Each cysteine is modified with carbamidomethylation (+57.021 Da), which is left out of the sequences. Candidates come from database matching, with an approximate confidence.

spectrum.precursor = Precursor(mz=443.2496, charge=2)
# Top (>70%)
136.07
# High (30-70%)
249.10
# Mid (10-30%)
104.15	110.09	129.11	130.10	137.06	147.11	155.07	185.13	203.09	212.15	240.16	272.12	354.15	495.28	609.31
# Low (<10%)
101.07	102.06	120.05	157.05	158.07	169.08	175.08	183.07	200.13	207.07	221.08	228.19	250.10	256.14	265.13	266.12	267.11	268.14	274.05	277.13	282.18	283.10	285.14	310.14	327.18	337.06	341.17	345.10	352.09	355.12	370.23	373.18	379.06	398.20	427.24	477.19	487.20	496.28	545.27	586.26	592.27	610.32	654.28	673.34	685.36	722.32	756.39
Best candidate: YINPAATK(+8) - firm
Chemical formula: C34[13C]6H64N8[15N]2O12 | Share of listed intensity explained: 26% | Protein's organism: Homo sapiens | Order taken from the database: none
Assignments: 155.07 (y1), 256.14 (y2), 327.18 (y3), 398.20 (y4), 495.28 (y5), 609.31 (y6), 722.32 (y7), 277.13 (b2), 310.14 (y3-NH3), 477.19 (y5-H2O), 592.27 (y6-NH3), 373.18 (b3-H2O), 249.10 (a2), 496.28 (y5 isotope), 610.32 (y6 isotope)

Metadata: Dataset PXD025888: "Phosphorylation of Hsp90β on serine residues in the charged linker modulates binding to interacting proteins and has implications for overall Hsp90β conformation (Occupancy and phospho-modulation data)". Sample species: Homo sapiens. The experiment used Orbitrap Fusion as its mass spectrometer. Fragment m/z values are accurate only to about 0.5.